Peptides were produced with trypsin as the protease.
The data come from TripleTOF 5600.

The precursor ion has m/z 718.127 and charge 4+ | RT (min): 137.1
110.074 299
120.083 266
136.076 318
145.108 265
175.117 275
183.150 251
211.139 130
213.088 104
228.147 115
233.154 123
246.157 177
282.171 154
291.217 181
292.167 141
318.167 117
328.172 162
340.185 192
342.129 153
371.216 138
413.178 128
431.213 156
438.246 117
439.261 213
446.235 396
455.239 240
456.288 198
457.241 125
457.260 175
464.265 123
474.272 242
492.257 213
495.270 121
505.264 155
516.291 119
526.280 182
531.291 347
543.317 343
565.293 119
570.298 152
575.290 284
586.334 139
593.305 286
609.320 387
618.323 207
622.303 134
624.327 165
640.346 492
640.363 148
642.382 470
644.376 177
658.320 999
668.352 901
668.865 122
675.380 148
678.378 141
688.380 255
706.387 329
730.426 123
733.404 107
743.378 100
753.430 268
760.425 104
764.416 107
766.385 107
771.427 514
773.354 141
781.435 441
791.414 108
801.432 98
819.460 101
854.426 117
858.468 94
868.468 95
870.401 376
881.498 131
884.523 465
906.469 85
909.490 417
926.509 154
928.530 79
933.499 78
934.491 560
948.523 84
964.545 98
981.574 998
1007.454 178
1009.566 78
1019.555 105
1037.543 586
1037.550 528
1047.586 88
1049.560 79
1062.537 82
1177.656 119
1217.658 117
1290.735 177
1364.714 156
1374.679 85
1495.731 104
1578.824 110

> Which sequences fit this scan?
(+144.10)-TVEGHLQQPTFITEYPLEVSPLAR
Match probability: 99%

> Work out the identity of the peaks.
175.12	y1
456.29	y4
543.32	y5
642.38	y6
771.43	y7
884.52	y8
981.57	y9
868.47	y15++
246.16	b1
474.27	b3
531.29	b4
668.35	b5
781.44	b6
909.49	b7
1037.55	b8
618.32	b10++
228.15	y2-H2O
439.26	y4-NH3
753.43	y7-H2O
964.55	y9-NH3
446.24	b7-H2O++
1019.56	b8-H2O
1217.66	b10-H2O
609.32	b10-H2O++
1364.71	b11-H2O
1578.82	b13-H2O
881.50	a7
340.19	int PLE
110.07	H immonium
120.08	F immonium
136.08	Y immonium
145.11	whole tag

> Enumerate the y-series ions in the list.
y1, y4, y5, y6, y7, y8, y9 and y15.

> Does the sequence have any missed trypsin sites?
No.

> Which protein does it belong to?
Lysine--tRNA ligase (lysS, A0A2W1K6D1), residues 369 to 392.